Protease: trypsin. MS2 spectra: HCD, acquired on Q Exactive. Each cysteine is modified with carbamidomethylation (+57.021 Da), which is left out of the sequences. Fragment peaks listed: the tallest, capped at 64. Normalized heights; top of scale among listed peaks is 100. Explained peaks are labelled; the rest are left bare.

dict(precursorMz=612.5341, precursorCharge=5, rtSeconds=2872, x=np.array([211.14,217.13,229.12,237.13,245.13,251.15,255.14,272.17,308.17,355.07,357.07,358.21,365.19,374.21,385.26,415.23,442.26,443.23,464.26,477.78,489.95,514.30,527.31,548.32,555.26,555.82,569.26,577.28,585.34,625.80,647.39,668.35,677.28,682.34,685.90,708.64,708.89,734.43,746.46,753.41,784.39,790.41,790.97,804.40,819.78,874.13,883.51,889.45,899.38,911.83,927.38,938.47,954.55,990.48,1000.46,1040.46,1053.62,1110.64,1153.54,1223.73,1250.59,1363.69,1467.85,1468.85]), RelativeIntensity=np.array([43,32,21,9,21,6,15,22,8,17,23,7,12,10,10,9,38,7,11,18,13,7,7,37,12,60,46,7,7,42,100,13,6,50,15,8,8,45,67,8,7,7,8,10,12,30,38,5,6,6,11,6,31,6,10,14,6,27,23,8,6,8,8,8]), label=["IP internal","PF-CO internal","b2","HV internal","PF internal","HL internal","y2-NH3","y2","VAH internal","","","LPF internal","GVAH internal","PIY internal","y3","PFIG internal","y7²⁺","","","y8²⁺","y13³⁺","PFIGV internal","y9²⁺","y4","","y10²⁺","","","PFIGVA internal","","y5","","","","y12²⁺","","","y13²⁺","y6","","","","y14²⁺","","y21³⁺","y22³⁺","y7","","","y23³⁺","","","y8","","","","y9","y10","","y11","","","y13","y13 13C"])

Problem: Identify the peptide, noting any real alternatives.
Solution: DIPIYSICEHHLLPFIGVAHVVYIPR
Confidence: very strong, 99%
Close rivals: none found